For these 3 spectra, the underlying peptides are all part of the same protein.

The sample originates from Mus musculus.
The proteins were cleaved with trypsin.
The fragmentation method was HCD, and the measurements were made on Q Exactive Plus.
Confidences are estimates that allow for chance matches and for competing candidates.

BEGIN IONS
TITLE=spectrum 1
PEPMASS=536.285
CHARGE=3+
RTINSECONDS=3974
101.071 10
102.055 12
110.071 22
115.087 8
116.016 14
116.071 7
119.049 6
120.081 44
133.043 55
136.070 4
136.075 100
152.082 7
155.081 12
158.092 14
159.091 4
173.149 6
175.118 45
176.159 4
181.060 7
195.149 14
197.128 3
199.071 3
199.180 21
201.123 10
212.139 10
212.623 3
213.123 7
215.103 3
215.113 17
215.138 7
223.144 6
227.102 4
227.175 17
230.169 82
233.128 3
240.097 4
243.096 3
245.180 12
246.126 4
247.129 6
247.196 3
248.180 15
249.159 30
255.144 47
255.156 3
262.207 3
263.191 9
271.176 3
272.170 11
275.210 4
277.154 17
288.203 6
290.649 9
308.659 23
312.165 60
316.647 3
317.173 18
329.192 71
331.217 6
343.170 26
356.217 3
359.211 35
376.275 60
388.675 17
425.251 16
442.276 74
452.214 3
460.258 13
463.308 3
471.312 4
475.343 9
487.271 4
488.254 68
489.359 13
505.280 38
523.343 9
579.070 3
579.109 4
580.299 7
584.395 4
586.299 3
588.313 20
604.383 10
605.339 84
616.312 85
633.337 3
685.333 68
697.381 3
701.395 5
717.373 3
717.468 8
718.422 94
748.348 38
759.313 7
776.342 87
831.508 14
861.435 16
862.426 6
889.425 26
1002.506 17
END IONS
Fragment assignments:
immonium Y: 136.075
y6: 718.422
b4: 776.342
b3: 616.312
y5: 605.339
tag ion: 230.169
y4: 442.276
y3: 329.192
b2: 488.254
y3-NH3: 312.165
immonium C(cam): 133.043
y2-NH3: 255.144
y1: 175.118
a4: 748.348
b1: 359.211
int(LY-CO): 249.159
b5: 889.425
int(IL-CO): 199.180
a3: 588.313
int(IL): 227.175
int(LY): 277.154
b6: 1002.506
y4-NH3: 425.251
a5: 861.435
y1-NH3: 158.092
y7: 831.508
a2: 460.258
immonium E: 102.055
int(GP): 155.081
y2: 272.170
immonium Q: 101.071
b4-NH3: 759.313
a1: 331.217
y6-NH3: 701.395
Matches:
1. [+229.1629]-EEQC[+57.0215]ILYLGPR | 0.99

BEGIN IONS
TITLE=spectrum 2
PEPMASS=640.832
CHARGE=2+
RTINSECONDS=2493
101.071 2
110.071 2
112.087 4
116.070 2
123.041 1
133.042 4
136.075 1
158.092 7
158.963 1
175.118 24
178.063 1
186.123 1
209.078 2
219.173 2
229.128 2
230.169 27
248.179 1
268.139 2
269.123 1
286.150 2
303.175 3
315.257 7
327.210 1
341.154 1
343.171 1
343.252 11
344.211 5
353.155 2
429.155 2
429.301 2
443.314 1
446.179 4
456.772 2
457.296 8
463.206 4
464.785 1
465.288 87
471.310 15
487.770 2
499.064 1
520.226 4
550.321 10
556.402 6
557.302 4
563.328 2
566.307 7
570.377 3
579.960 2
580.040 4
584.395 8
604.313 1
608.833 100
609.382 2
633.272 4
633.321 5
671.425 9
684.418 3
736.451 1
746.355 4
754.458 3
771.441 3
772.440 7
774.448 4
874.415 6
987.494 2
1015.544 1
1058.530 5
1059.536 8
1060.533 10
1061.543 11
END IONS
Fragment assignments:
prec-CH4SO++: 608.833
tag ion: 230.169
y1: 175.118
b2: 471.310
b1: 343.252
b4: 671.425
b3: 584.395
a1: 315.257
y1-NH3: 158.092
a3: 556.402
y7-CH4SO: 874.415
y5-CH4SO: 633.272
y3-NH3: 446.179
y6-CH4SO: 746.355
immonium R-NH3: 112.087
immonium C(cam): 133.042
y3: 463.206
b5-CH4SO: 754.458
y2: 303.175
y2-NH3: 286.150
immonium Q: 101.071
a2: 443.314
Matches:
1. [+229.1629]-LQISM[+15.9949]C[+57.0215]QR | 0.99

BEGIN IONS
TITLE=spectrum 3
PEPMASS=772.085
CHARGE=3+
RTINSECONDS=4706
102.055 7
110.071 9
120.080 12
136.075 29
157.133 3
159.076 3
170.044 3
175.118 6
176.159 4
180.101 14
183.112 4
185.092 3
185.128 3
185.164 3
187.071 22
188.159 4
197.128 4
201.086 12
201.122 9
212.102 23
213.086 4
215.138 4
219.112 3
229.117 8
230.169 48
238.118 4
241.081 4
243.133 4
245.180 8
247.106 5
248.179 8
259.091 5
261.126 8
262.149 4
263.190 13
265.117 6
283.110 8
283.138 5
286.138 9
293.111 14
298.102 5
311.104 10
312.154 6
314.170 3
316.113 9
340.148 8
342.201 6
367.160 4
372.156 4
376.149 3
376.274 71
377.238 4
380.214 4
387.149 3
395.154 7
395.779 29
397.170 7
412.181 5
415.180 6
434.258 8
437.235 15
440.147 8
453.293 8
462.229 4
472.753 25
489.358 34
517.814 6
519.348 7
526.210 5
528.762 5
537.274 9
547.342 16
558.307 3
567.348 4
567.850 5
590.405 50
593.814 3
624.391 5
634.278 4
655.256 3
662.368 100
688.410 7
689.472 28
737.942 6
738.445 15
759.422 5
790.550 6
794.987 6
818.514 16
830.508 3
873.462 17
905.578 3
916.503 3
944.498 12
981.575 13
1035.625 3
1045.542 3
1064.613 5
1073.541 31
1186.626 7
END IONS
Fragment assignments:
b4: 662.368
y1: 376.274
y3: 590.405
tag ion: 230.169
y2: 489.358
b8: 1073.541
immonium Y: 136.075
y4: 689.472
int(PN): 212.102
b6: 873.462
y5: 818.514
b3: 547.342
int(YE): 293.111
y6: 981.575
immonium F: 120.080
b7: 944.498
int(AE): 201.086
int(M[+15.9949]Y): 311.104
int(VT): 201.122
int(GID): 286.138
int(M[+15.9949]Y-CO): 283.110
int(LM[+15.9949]): 261.126
int(M[+15.9949]YE): 440.147
y2++: 245.180
b2: 434.258
int(ID): 229.117
b9: 1186.626
immonium E: 102.055
a3: 519.348
int(YE-CO): 265.117
b5: 759.422
int(PNA): 283.138
int(PNAE): 412.181
y7-CH4SO: 1064.613
int(TL): 215.138
b1: 377.238
int(TL-H2O): 197.128
int(EL): 243.133
int(VT-H2O): 183.112
int(DP): 213.086
a7: 916.503
int(AEL): 314.170
a8: 1045.542
int(DP-CO): 185.092
Matches:
1. [+229.1629]-FGIDPNAELM[+15.9949]YEVTLK[+229.1629] | 0.99

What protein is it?
Peptidyl-prolyl cis-trans isomerase FKBP5 (Fkbp5, Q64378).

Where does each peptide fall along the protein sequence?
EEQCILYLGPR (212-222), FGIDPNAELMYEVTLK (233-248), LQISMCQR (389-396).

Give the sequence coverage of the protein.
Sequence coverage is 8% (35 of 456 residues).